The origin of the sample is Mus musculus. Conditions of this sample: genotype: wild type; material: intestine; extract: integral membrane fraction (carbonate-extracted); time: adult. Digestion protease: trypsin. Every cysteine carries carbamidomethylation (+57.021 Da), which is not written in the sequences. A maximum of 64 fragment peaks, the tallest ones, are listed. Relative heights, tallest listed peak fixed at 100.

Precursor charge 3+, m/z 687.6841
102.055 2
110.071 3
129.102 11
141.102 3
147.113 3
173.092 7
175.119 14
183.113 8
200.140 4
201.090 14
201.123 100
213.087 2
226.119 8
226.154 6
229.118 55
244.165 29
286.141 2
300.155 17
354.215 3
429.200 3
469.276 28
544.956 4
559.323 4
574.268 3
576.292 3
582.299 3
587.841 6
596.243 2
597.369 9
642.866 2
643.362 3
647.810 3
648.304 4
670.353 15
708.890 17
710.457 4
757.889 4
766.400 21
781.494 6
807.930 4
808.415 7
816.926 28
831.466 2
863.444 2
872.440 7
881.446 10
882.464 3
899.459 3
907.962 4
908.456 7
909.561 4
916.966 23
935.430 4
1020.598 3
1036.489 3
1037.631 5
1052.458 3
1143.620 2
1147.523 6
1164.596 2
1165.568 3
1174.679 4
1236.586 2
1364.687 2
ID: DLAETN[+0.9840]NQHQQALKPQPK
Chance of being right: 0.90
Alternatives: DLAETNN[+0.9840]QHQQALKPQPK (0.05)
Same sequence; the site is what is uncertain.
Modifications: deamidation on N6; Formula: C87H141N27O31; Calculated mass: 2060.0287 Da; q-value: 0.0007; Observed mass: 2060.030 Da
Fragment matches for the first candidate: {"imm. E": 102.055, "imm. H": 110.071, "y1-H2O": 129.102, "y1": 147.113, "a2": 201.123, "internal-PQ": 226.119, "y2-H2O": 226.154, "b2": 229.118, "y2": 244.165, "b3": 300.155, "y3-H2O": 354.215, "b4": 429.200, "y4": 469.276, "y10(2+)": 587.841, "y5": 597.369, "y12(2+)": 708.890, "y6": 710.457, "y13-NH3(2+)": 757.889, "y13(2+)": 766.400, "y7": 781.494, "y14-H2O(2+)": 807.930, "y14-NH3(2+)": 808.415, "y14(2+)": 816.926, "y15-H2O(2+)": 872.440, "y15(2+)": 881.446, "y16-H2O(2+)": 907.962, "y16-NH3(2+)": 908.456, "y8": 909.561, "y16(2+)": 916.966, "y10": 1174.679}